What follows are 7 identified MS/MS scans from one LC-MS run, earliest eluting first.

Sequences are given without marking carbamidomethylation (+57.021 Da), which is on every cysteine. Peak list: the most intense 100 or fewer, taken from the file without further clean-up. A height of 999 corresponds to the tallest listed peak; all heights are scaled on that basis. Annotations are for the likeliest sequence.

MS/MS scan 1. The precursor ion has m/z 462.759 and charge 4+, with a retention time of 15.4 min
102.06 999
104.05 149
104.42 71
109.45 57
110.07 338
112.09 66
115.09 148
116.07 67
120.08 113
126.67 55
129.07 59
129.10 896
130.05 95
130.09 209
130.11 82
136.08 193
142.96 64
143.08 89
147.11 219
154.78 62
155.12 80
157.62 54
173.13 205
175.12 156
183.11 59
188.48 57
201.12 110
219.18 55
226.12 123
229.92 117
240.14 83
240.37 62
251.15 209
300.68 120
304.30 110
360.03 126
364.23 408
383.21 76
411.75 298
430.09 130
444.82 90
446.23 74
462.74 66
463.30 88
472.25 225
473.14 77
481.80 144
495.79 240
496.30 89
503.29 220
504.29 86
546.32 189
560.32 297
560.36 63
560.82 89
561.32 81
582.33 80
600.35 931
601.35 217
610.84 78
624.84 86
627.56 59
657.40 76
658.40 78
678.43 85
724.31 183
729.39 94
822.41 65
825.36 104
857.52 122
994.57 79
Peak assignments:
102.06 a1
112.09 imm. R-NH3
129.10 y1-H2O
130.09 y1-NH3
130.11 y1-H2O iso1
147.11 y1
201.12 y2-NH3
300.68 y5++
411.75 b7++
495.79 b9++
496.30 b9++ iso1
503.29 y4
504.29 y4 iso1
560.32 b10++
560.82 b10++ iso1
561.32 b10++ iso2
582.33 y5-H2O
600.35 y5
601.35 y5 iso1
624.84 b11++
729.39 y6
Shortlist:
  ERVARPLPAEEPERAK - good, 90%
Calculated mass: 1847.0013 Da; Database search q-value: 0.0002; Protein: DNA (cytosine-5)-methyltransferase 1 (DNMT1, P26358)

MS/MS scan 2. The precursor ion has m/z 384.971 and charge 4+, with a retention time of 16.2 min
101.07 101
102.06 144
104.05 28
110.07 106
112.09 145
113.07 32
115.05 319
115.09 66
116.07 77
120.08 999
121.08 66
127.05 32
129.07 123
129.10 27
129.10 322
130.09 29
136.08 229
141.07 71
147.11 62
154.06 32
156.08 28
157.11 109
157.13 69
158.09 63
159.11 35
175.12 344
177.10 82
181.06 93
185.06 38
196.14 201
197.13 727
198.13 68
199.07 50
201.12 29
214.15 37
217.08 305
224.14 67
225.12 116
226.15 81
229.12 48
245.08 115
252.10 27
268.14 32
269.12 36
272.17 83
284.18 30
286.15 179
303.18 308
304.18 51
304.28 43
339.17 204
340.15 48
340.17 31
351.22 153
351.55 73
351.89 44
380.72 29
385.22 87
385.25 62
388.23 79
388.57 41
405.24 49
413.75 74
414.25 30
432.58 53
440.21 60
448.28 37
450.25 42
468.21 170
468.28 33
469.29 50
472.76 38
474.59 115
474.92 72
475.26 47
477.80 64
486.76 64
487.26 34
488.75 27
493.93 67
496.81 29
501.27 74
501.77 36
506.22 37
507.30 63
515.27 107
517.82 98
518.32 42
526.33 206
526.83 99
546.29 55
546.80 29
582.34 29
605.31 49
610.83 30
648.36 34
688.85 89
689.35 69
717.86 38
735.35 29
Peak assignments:
101.07 a1
102.06 imm. E
112.09 imm. R-NH3
157.11 y1-H2O
158.09 y1-NH3
175.12 y1
214.15 a2
224.14 b2-H2O
225.12 b2-NH3
272.17 y2
284.18 y4-NH3++
339.17 b3-H2O
340.15 b3-NH3
340.17 b3-H2O iso1
351.22 y8+++
351.55 y8+++ iso1
351.89 y8+++ iso2
380.72 precursor-NH3++++
405.24 y6-NH3++
413.75 y6++
414.25 y6++ iso1
432.58 y10+++
468.21 b4-H2O
468.28 internal EPKL
469.29 y7-NH3++
477.80 y7++
517.82 y8-NH3++
518.32 y8-NH3++ iso1
526.33 y8++
526.83 y8++ iso1
546.29 b9-H2O++
546.80 b9-H2O++ iso1
582.34 y9-NH3++
648.36 y10++
Shortlist:
  QLDEPKLERRPR - firm, 99%
Calculated mass: 1535.8532 Da; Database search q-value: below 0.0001; Protein: Eukaryotic translation initiation factor 4B (EIF4B, P23588)

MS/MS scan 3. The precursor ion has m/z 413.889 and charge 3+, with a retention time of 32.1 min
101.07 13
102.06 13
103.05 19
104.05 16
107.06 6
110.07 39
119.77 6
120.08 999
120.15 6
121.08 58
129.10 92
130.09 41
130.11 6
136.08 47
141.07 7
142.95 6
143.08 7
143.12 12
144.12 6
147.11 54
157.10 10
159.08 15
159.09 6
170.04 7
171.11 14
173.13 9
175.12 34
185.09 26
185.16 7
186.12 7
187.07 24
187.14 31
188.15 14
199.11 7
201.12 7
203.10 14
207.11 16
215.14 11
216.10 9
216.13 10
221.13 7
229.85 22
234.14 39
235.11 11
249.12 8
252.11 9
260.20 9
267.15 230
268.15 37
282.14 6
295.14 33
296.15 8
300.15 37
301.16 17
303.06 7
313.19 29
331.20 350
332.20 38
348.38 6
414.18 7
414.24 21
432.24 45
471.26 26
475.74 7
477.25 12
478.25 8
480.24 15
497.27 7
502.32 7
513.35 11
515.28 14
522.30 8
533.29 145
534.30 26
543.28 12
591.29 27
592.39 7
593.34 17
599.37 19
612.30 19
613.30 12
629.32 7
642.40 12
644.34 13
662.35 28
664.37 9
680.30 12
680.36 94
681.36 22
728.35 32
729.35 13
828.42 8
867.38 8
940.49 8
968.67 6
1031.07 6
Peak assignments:
102.06 imm. E
110.07 imm. H
129.10 y1-H2O
130.09 y1-NH3
130.11 y1-H2O iso1
143.12 a2
147.11 y1
171.11 b2
260.20 y2
282.14 b3-H2O
300.15 b3
301.16 b3 iso1
477.25 y4
478.25 y4 iso1
591.29 y5
728.35 y6
729.35 y6 iso1
940.49 y8
Shortlist:
  LGELVHNGCIK - good, 90%
Calculated mass: 1238.6441 Da; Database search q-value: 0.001; Protein: Chromodomain-helicase-DNA-binding protein 1 (CHD1, O14646)

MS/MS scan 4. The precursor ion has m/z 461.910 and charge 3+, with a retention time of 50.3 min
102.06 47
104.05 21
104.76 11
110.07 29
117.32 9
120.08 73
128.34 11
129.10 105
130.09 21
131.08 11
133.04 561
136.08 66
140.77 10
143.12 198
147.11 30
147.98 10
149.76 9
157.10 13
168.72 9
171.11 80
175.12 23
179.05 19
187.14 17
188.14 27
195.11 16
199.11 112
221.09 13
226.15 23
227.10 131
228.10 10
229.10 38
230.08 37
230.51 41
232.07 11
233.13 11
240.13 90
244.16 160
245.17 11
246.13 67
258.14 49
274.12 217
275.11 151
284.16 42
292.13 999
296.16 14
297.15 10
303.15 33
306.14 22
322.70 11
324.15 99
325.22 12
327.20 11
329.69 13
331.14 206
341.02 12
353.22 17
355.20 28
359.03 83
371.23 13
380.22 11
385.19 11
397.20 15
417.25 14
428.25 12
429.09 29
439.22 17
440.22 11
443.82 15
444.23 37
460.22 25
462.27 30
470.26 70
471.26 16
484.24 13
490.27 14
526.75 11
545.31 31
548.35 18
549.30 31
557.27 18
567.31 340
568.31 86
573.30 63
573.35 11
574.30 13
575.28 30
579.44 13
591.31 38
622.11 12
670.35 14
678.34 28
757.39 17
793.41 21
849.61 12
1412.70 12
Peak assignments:
102.06 a1
129.10 y1-H2O
130.09 y1-NH3
136.08 imm. Y
147.11 y1
226.15 y2-H2O
240.13 b2-H2O
244.16 y2
245.17 y2 iso1
258.14 b2
284.16 y5++
296.16 b5++
306.14 internal PEP-H2O
324.15 internal PEP
355.20 y3-H2O
397.20 y7++
460.22 b4-H2O
462.27 internal KYGI
470.26 y4
471.26 y4 iso1
549.30 y5-H2O
567.31 y5
568.31 y5 iso1
573.30 b5-H2O
591.31 b5
670.35 b6-H2O
678.34 y6-H2O
793.41 y7
Shortlist:
  EKYGIPEPPEPK - firm, 99%
Calculated mass: 1382.7082 Da; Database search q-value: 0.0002

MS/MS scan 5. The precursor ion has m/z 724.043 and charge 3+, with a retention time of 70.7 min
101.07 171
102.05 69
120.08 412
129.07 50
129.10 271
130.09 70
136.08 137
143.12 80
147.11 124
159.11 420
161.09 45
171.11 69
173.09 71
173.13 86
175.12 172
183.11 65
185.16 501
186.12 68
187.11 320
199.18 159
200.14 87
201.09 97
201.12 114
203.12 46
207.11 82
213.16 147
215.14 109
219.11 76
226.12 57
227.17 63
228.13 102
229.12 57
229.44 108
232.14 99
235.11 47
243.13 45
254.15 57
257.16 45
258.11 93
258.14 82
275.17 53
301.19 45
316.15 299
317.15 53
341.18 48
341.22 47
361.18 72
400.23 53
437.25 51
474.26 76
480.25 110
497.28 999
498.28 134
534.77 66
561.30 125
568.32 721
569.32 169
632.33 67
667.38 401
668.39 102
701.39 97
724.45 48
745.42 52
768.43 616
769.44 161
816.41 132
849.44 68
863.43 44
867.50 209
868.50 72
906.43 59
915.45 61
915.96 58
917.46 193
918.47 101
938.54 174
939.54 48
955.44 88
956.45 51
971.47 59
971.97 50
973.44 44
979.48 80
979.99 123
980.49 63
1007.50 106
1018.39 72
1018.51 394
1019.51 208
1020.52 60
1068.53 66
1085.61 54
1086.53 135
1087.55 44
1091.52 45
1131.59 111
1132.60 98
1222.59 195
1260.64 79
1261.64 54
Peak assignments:
101.07 imm. Q
102.05 imm. E
129.10 y1-H2O
130.09 y1-NH3
147.11 y1
185.16 a2
213.16 b2
257.16 y2-H2O
258.14 y2-NH3
275.17 y2
341.22 b3
561.30 y5
632.33 y6
745.42 y7
915.45 y15++
915.96 y15++ iso1
979.48 y16++
979.99 y16++ iso1
980.49 y16++ iso2
Shortlist:
  LVQENQWLREELAGTQQK - good, 90%
Calculated mass: 2169.1178 Da; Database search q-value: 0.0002; Protein: Kinesin light chain 2 (KLC2, Q9H0B6)

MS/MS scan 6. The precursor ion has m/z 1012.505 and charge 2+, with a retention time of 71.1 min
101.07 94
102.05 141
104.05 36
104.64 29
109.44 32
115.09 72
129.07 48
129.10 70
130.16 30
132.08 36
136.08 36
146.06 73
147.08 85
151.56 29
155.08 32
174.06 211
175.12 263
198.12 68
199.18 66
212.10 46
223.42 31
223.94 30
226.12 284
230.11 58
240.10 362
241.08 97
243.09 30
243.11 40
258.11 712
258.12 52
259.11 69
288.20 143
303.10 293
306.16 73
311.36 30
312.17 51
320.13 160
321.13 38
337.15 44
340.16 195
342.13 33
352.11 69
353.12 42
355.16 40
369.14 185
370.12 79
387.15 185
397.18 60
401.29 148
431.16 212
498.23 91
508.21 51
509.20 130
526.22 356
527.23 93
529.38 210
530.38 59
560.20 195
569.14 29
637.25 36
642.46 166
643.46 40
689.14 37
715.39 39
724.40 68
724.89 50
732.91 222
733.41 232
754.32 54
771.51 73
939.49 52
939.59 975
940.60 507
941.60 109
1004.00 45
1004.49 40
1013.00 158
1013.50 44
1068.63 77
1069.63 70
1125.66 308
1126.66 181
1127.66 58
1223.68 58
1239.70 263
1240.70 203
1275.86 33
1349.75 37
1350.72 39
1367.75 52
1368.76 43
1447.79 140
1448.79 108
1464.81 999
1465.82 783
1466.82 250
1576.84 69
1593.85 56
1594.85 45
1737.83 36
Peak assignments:
101.07 imm. Q
102.05 imm. E
104.05 imm. M
146.06 a1
174.06 b1
175.12 y1
198.12 internal PQ-CO
226.12 internal PQ
230.11 internal EQ-CO
240.10 internal EQ-H2O
243.11 internal QN
258.11 internal EQ
259.11 internal EQ iso1
288.20 y2
303.10 b2
337.15 internal QEP-H2O
340.16 internal PQN
355.16 internal QEP
369.14 internal EQE-H2O
387.15 internal EQE
397.18 internal PQNG
401.29 y3
431.16 b3
526.22 internal PQNGE
527.23 internal PQNGE iso1
529.38 y4
530.38 y4 iso1
560.20 b4
642.46 y5
643.46 y5 iso1
724.40 y13-NH3++
724.89 y13-NH3++ iso1
732.91 y13++
733.41 y13++ iso1
771.51 y6
939.59 y8
940.60 y8 iso1
941.60 y8 iso2
1004.00 precursor-NH3++
1004.49 precursor-NH3++ iso1
1068.63 y9
1069.63 y9 iso1
1125.66 y10
1126.66 y10 iso1
1127.66 y10 iso2
1239.70 y11
1240.70 y11 iso1
1349.75 y12-H2O
1350.72 y12-NH3
1367.75 y12
1368.76 y12 iso1
1447.79 y13-NH3
1448.79 y13-NH3 iso1
1464.81 y13
1465.82 y13 iso1
1466.82 y13 iso2
1576.84 y14-NH3
1593.85 y14
1594.85 y14 iso1
Shortlist:
  (+42.01)-MEQEPQNGEPAEIKIIR - firm, 99%
Calculated mass: 2023.0044 Da; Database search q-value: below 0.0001; Protein: Spartin (SPART, Q8N0X7)

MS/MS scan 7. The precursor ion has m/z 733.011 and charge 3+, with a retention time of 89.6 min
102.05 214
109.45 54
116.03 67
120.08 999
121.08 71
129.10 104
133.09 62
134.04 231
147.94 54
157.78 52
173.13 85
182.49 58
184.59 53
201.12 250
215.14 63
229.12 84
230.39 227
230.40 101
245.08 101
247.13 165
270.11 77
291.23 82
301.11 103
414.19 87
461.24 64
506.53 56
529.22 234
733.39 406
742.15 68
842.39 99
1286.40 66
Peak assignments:
102.05 imm. E
116.03 y1-H2O
120.08 imm. F
121.08 imm. F iso1
134.04 y1
201.12 a2
215.14 internal TL
229.12 b2
245.08 internal DE
247.13 y2
301.11 internal DNA
414.19 internal LDNA
461.24 internal AFLE
529.22 b5
842.39 b8
Shortlist:
  DLDNAIEAVDEFAFLEGTLD - good, 90%
Calculated mass: 2196.0110 Da; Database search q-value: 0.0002; Protein: DNA polymerase epsilon subunit 4 (POLE4, Q9NR33)

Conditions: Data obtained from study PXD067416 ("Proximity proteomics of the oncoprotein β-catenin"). organism=Homo sapiens. Enzyme used for proteolysis: trypsin. Data were collected with HCD fragmentation on LTQ Orbitrap Velos.